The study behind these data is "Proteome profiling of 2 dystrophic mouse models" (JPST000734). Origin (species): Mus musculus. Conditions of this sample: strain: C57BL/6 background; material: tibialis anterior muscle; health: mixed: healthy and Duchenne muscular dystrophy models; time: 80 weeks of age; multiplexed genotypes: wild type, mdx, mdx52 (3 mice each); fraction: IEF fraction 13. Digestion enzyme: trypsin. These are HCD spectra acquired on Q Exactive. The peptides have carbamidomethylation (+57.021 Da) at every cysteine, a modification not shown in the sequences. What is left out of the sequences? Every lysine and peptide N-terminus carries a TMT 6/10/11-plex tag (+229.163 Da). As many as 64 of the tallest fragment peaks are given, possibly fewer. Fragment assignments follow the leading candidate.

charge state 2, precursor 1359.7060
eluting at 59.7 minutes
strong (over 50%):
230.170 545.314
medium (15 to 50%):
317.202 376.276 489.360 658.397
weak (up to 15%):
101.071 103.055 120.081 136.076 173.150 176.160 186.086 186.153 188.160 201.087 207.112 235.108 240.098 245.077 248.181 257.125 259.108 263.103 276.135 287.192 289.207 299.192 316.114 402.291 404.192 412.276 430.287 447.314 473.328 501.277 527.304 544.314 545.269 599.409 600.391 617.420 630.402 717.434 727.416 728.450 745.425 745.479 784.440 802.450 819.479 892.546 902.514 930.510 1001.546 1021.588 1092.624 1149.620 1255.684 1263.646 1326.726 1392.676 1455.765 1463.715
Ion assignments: [(101.071, "Q immonium"), (120.081, "F immonium"), (136.076, "Y immonium"), (186.086, "GQ internal"), (201.087, "EA internal"), (207.112, "AY-CO internal"), (230.170, "tag ion"), (235.108, "AY internal"), (245.077, "DE internal"), (257.125, "QQ internal"), (263.103, "FD internal"), (276.135, "FQ internal"), (289.207, "a1+"), (316.114, "DEA internal"), (317.202, "b1+"), (376.276, "y1+"), (402.291, "a2+"), (404.192, "FQQ internal"), (412.276, "b2-H2O+"), (430.287, "b2+"), (489.360, "y2+"), (527.304, "b3-H2O+"), (545.314, "b3+"), (599.409, "y3-H2O+"), (600.391, "y3-NH3+"), (617.420, "y3+"), (630.402, "a4+"), (658.397, "b4+"), (717.434, "a5+"), (727.416, "b5-H2O+"), (728.450, "y4-NH3+"), (745.425, "b5+"), (745.479, "y4+"), (784.440, "b6-H2O+"), (802.450, "b6+"), (892.546, "y5+"), (902.514, "a7+"), (930.510, "b7+"), (1001.546, "b8+"), (1021.588, "y6+"), (1092.624, "y7+"), (1255.684, "y8+"), (1263.646, "b10+"), (1326.726, "y9+"), (1392.676, "b11+"), (1455.765, "y10+"), (1463.715, "b12+")]
Putative peptide: SLDLSGQAFDEAYAEFQQLK
Estimated confidence: 0.99
Modified residues: only the fixed ones
Chemical formula: C117[13C]8H190N26[15N]2O39
Theoretical neutral mass: 2717.3954 Da
Precursor error: +0.8 ppm
Bonds covered: 18 of 19
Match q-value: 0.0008
Neutral mass: 2717.397 Da
Order not fixed by the main ion series: F9-D10